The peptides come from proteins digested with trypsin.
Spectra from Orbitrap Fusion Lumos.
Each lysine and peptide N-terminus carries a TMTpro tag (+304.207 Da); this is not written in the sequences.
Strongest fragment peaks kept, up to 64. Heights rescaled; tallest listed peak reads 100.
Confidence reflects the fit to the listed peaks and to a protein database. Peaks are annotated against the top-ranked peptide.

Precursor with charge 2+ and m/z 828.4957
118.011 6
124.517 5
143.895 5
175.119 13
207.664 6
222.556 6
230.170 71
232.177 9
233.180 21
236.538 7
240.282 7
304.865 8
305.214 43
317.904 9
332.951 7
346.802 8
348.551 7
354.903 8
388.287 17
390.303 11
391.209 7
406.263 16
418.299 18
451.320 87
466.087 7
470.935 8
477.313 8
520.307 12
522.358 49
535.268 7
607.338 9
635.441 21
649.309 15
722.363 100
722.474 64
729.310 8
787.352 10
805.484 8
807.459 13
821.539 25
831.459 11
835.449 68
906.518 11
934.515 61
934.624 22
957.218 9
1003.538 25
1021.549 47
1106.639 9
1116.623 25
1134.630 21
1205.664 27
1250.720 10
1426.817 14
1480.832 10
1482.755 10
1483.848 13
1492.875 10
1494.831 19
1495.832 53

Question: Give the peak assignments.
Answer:
451.320 y1+ +K
522.358 y2+ +A
635.441 y3+ +L
722.474 y4+ +S
821.539 y5+ +V
934.624 y6+ +L
1250.720 y9+ +NSD
406.263 b1+ +T
520.307 b2+ +N
607.338 b3+ +S
722.363 b4+ +D
835.449 b5+ +L
934.515 b6+ +V
1021.549 b7+ +S
1134.630 b8+ +L
1205.664 b9+ +A
1003.538 b7-H2O+
1116.623 b8-H2O+
807.459 a5+
906.518 a6+
1106.639 a8+
305.214 tag ion

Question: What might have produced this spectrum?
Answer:
1. TNSDLVSLAK - 99%

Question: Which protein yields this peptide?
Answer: Carbonyl reductase [NADPH] 2 (Cbr2, P08074), residues 40 to 49.